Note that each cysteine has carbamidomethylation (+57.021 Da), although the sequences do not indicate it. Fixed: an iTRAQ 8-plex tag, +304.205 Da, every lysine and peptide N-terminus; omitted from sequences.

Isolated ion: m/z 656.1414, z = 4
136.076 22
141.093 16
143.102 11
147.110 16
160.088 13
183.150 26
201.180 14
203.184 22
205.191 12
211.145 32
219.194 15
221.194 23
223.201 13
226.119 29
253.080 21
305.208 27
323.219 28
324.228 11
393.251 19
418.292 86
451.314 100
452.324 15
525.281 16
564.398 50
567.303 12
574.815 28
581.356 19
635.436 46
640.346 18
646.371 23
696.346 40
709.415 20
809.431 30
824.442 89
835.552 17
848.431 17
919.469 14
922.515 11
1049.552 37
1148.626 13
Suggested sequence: IYQDPQVMLAPLISIALK, probability 0.99
Modifications: only the fixed ones; Formula: C108[13C]14H205N27[15N]2O31S; Monoisotopic mass: 2620.5487 Da; Explained intensity: 58%; Bonds covered: 10 of 17; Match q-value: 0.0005; Precursor neutral mass: 2620.536 Da; Order taken from the database: P5-Q6, M8-I13, S14-I15
Labelled peaks:
136.076	imm(Y)
183.150	int(PL-CO)
211.145	int(PL)
226.119	int(PQ)
324.228	int(PLI)
418.292	b1
451.314	y1
564.398	y2
581.356	b2
635.436	y3
640.346	int(PQVMLA)
709.415	b3
824.442	b4
835.552	y5
1049.552	b6
1148.626	b7

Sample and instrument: Sample origin: Sus scrofa domesticus. Protein cleavage by trypsin. The mass spectrometer used was Orbitrap Fusion, with HCD as the fragmentation method.